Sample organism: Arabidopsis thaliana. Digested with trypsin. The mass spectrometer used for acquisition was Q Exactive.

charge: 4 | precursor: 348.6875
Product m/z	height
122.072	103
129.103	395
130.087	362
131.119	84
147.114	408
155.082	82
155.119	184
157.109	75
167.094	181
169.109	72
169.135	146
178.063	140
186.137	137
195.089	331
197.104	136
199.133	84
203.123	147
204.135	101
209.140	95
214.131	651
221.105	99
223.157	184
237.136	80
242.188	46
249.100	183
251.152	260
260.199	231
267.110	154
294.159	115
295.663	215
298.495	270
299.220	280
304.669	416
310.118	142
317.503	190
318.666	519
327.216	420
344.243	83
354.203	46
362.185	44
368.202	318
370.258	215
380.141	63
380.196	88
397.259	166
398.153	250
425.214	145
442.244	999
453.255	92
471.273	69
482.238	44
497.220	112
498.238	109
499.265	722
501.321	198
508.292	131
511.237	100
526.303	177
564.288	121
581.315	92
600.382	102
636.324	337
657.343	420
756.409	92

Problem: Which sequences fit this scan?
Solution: RGLDGHVMEHLK - firm

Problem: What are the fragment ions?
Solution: 129.103 [y1-H2O], 130.087 [y1-NH3], 147.114 [y1], 167.094 [int GH-CO], 186.137 [a2], 195.089 [int GH], 197.104 [b2-NH3], 199.133 [y3^2], 209.140 [int HV-CO], 214.131 [b2], 223.157 [int HL-CO], 237.136 [int HV], 242.188 [y2-H2O], 249.100 [int EH-H2O], 251.152 [int HL], 260.199 [y2], 267.110 [int EH], 294.159 [int GHV], 298.495 [y7^3], 299.220 [a3], 310.118 [int DGH], 317.503 [y8^3], 318.666 [b6^2], 327.216 [b3], 362.185 [int EHL-H2O], 368.202 [b7^2], 380.141 [int MEH-H2O], 380.196 [int EHL], 397.259 [y3], 398.153 [int MEH], 425.214 [b4-NH3], 442.244 [b4], 471.273 [a5], 482.238 [b5-NH3], 497.220 [int HVME], 498.238 [b9^2], 499.265 [b5], 508.292 [y4-H2O], 511.237 [int MEHL], 526.303 [y4], 636.324 [b6], 657.343 [y5], 756.409 [y6]

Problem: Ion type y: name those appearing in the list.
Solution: y1, y2, y3, y4, y5, y6, y7 and y8.

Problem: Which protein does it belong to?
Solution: AT4G23670 protein (At4g23670, Q9SUR0), residues 85 to 96; the same sequence is also encoded elsewhere (other genes: 1).